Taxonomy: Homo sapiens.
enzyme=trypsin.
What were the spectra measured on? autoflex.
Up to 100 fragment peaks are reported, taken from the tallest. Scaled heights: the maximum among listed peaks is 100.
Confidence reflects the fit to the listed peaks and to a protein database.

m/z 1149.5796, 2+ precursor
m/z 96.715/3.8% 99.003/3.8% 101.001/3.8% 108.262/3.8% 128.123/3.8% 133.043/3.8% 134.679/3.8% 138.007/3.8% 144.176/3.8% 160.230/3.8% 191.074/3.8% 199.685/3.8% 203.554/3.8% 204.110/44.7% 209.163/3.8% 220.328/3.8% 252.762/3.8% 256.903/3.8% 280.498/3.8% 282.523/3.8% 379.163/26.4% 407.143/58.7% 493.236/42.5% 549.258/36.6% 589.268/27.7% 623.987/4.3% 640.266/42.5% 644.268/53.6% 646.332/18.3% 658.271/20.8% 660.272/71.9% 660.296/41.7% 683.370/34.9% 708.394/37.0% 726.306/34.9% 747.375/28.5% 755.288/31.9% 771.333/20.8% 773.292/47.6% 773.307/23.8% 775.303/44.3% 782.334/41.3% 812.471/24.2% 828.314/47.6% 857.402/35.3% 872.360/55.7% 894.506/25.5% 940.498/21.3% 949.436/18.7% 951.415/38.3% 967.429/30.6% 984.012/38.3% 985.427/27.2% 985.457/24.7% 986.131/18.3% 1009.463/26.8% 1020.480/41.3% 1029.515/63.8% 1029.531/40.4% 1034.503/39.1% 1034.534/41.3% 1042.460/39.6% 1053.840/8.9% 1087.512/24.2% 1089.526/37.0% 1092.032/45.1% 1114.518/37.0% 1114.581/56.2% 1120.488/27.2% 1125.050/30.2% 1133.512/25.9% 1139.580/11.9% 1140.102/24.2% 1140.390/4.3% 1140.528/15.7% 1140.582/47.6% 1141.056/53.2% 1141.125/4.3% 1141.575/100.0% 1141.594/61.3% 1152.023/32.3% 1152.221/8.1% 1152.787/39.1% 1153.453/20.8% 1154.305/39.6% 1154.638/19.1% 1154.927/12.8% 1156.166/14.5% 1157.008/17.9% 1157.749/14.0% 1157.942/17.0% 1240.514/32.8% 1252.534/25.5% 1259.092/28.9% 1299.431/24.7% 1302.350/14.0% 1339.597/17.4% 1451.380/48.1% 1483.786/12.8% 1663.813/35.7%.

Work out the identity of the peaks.
m/z 646.332: y5
m/z 747.375: y6 +T
m/z 1029.515: y9 +PNA
m/z 984.012: y17++
m/z 1034.534: y18++ +T
m/z 658.271: b5
m/z 773.292: b6 +D
m/z 872.360: b7 +V
m/z 985.457: b8 +L
m/z 1042.460: b9 +G
m/z 1139.580: y10-H2O
m/z 640.266: b5-H2O
m/z 755.288: b6-H2O
m/z 967.429: b8-H2O
m/z 1140.582: precursor-H2O++
m/z 1141.056: precursor-NH3++

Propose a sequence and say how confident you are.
{"ETTYYDVLGVKPNATQEELK": "very high"}

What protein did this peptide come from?
DnaJ homolog subfamily A member 1 (DNAJA1, P31689), residues 4 to 23.